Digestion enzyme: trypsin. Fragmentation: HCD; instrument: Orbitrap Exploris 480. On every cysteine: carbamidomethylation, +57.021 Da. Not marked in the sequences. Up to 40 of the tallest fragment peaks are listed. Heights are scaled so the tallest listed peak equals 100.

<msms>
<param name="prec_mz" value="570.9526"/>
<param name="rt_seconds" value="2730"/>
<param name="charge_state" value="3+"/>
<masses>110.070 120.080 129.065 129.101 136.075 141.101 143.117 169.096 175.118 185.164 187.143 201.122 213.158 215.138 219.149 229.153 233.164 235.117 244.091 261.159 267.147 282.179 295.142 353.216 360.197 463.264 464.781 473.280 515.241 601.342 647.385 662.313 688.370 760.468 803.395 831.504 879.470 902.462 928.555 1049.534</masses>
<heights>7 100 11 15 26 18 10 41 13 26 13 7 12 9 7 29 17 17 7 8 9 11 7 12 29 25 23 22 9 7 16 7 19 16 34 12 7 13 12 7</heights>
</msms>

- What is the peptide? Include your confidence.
  AGDTGIFFVDSQLGQR (0.99)

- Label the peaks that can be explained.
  [(120.080, "F immonium"), (129.065, "b2"), (175.118, "y1"), (233.164, "internal-IF-CO"), (244.091, "b3"), (261.159, "internal-IF"), (267.147, "internal-FF-CO"), (295.142, "internal-FF"), (360.197, "y3"), (473.280, "y4"), (515.241, "b6"), (601.342, "y5"), (662.313, "b7"), (688.370, "y6"), (803.395, "y7"), (902.462, "y8"), (1049.534, "y9")]

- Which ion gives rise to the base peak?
  Peak at m/z 120.080, assigned F immonium: the immonium ion of phenylalanine.

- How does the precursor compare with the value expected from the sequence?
  The computed m/z is 570.9530; the error is therefore -0.8 ppm.

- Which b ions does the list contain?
  b2, b3, b6 and b7.